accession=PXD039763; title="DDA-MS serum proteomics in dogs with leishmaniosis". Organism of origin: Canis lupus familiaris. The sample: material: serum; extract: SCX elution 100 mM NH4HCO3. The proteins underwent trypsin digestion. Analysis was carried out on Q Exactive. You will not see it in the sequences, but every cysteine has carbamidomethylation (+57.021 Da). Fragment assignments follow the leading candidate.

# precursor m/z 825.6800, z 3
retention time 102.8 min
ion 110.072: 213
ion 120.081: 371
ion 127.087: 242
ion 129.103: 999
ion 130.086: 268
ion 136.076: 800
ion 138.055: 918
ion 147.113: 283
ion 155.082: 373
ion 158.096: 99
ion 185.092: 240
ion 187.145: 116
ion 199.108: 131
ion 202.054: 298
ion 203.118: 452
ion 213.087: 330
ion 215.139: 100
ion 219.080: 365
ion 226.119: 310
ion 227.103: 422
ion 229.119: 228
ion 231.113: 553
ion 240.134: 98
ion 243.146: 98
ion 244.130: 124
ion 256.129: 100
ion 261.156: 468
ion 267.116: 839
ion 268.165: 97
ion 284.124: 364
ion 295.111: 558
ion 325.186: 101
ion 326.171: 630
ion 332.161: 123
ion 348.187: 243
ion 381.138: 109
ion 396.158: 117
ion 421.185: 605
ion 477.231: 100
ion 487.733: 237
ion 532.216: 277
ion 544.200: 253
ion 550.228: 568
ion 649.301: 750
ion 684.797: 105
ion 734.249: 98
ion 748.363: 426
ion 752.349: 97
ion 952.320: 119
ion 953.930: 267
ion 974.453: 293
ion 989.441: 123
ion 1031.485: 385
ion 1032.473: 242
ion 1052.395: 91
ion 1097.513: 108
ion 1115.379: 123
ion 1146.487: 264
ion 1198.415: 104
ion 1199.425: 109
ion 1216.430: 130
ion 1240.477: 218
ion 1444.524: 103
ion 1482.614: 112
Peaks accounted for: 147.113 y1 +K, 261.156 y2 +N, 421.185 y3 +C, 550.228 y4 +E, 649.301 y5 +V, 748.363 y6 +V, 974.453 y8 +PE, 487.733 y8 2+, 1031.485 y9 +G, 219.080 b2 +AM[Oxidation], 952.320 b8, 1115.379 b9 +Y, 1216.430 b10 +T, 1444.524 b12 +LD, 129.103 y1-H2O, 130.086 y1-NH3, 243.146 y2-H2O, 244.130 y2-NH3, 532.216 y4-H2O, 155.082 b2-CH4SO, 1198.415 b10-H2O, 284.124 internal-GPE, 326.171 internal-PEV, 110.072 immonium H, 136.076 immonium Y, 1199.425 b10-H2O 13C
Peptide candidates:
* AM[Oxidation]YGCHDTYTLDGPEVVECNK - very high, 99%
Theoretical neutral mass: 2474.0188 Da; Precursor error: -0.3 ppm; Intensity explained: 50%; Observed mass: 2474.018 Da